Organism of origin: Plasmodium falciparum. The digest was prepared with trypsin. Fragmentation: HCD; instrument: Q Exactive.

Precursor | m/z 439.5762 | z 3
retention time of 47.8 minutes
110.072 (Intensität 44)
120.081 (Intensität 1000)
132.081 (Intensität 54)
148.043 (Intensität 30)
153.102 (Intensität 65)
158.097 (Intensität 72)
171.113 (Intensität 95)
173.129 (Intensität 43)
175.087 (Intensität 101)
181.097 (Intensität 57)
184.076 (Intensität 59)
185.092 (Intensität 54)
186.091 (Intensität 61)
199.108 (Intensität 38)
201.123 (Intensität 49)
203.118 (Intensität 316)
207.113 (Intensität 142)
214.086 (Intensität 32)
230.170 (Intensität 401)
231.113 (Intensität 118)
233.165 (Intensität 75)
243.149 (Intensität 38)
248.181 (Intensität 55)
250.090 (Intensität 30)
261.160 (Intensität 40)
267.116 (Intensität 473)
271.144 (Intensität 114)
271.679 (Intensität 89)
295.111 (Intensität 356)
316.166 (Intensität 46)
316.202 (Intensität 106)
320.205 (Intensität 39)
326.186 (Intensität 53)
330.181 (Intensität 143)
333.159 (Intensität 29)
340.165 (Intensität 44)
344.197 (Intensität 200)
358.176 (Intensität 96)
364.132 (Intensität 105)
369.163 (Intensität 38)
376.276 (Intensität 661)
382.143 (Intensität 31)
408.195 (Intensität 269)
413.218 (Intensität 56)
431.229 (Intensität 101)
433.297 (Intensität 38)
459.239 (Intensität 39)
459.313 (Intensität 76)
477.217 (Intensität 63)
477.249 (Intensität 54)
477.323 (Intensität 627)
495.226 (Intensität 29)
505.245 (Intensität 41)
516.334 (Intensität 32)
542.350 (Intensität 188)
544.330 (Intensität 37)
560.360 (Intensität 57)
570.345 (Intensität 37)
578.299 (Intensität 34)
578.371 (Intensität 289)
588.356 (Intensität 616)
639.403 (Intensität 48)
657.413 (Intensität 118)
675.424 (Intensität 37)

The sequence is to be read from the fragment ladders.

Precursor m/z = 439.5762, charge = 3+, neutral mass = 1315.707 Da.

Beginning at water plus a proton (19.018), read the y ions from the C-terminus:
y1 376.276: +357.258 = K(+229.16)
y2 477.323: +101.047 = T
y3 578.371: +101.048 = T
y4 675.424: +97.053 = P
Beyond the last y ion, up to the whole peptide (MH+): 641.29 = an unread stretch

b series, read from the N-terminus, starting from a proton (1.007):
b2 295.111: +294.104 = tentatively F + M(+15.99), or M + Y, order unknown
b3 408.195: +113.084 = L/I
b4 495.226: +87.031 = S

Given the precursor mass, the b ion at 495.226 and the y ion at 675.424 break bonds that are 147.07 apart: F

Partial sequence: <294.104>LSFPTTK[+229.1629]. Each L may be isoleucine.

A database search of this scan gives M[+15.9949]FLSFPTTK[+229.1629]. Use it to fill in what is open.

294.104 Da is M[+15.9949]F, whose residues add up to 294.104.
Peptide mass: 1315.705 Da (calculated).

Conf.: 0.99
What each peak is:
120.081,imm(F)
171.113,PT-CO internal
173.129,LS-CO internal
181.097,PT-H2O internal
199.108,PT internal
201.123,LS internal
230.170,whole tag
231.113,b2-CH4SO
233.165,FL-CO internal
261.160,FL internal
267.116,a2
295.111,b2
344.197,b3-CH4SO
376.276,y1
408.195,b3
431.229,b4-CH4SO
459.313,y2-H2O
477.217,b4-H2O
477.323,y2
495.226,b4
560.360,y3-H2O
578.299,b5-CH4SO
578.371,y3
657.413,y4-H2O
675.424,y4